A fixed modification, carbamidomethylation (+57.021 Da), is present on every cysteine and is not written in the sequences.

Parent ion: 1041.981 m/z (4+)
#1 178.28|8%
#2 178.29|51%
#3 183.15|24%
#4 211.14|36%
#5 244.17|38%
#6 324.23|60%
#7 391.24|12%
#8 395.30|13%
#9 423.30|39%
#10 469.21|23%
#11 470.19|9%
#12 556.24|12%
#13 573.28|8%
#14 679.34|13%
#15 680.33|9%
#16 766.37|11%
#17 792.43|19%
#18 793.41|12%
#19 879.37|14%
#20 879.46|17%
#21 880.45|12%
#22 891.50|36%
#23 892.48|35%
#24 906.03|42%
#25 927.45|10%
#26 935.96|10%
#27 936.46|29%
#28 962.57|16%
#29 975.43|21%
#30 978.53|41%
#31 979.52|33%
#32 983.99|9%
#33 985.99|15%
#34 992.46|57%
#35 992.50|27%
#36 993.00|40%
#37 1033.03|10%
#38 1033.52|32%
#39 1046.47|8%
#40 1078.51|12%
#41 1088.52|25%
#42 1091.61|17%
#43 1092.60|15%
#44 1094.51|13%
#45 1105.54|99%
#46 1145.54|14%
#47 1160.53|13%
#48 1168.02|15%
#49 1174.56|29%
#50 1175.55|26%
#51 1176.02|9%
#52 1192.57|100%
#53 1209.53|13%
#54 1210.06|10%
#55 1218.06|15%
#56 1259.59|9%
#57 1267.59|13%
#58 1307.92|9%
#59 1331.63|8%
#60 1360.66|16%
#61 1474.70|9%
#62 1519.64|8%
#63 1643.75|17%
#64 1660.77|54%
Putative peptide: TYLNGDHVTHPDFM[Oxidation]LYDALDVVLYM[Dioxidation]DPMCLDAFPK (doubtful) or TYLNGDHVTHPDFMLYDALDVVLYM[Dioxidation]DPM[Oxidation]CLDAFPK (doubtful)
Assigned peaks, taking the likeliest candidate: y2+ (244.17); b20++ (1168.02); y9+ (1078.51); y3+ (391.24); b33+++ (1307.92); y12+ (1519.64)

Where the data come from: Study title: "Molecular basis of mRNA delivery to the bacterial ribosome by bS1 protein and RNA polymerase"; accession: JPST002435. The sample was prepared from Escherichia coli. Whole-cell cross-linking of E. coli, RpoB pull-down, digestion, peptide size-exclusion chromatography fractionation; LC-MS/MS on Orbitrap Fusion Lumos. The sample: fraction: peptide SEC fraction 5. Digestion: trypsin. Instrument and fragmentation method: Orbitrap Fusion Lumos, HCD.